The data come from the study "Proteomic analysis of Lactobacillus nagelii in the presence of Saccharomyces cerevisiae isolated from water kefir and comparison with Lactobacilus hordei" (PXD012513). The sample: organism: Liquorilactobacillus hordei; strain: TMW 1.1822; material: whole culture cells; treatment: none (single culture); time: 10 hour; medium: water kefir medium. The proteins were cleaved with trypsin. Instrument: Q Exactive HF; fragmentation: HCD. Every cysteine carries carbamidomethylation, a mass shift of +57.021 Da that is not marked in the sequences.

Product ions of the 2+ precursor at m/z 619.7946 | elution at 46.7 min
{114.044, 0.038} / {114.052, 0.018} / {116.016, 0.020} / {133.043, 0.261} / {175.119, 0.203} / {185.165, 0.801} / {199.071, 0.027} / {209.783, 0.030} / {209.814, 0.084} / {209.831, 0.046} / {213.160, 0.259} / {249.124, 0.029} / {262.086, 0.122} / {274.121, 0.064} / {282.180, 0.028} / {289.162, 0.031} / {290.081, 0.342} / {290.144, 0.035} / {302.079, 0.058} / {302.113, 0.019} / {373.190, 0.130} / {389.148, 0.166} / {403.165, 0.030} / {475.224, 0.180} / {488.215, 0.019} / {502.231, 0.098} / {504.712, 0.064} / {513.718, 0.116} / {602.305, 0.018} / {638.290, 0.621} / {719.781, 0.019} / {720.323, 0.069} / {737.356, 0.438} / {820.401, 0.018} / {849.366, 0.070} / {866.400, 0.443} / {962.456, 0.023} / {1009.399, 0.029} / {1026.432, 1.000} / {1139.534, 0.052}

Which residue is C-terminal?
The residue is arginine (R).

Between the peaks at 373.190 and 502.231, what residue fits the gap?
The separation is 129.041, consistent with glutamate (E) at residue mass 129.043.

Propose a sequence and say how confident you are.
VICEVYNADR
Reliability: very strong, 99%
Runners-up: n/a

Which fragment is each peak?
1026.43: y(8), 185.17: a(2), 638.29: y(5), 866.40: y(7), 737.36: y(6), 290.08: internal CE, 133.04: immonium C(cam), 213.16: b(2), 175.12: y(1), 475.22: y(4), 389.15: internal CEV, 373.19: b(3), 262.09: internal CE-CO, 513.72: y(8)++, 502.23: b(4), 849.37: y(7)-NH3, 720.32: y(6)-NH3, 504.71: y(8)-H2O++, 274.12: internal IC, 290.14: y(2), 403.17: internal ICE, 1009.40: y(8)-NH3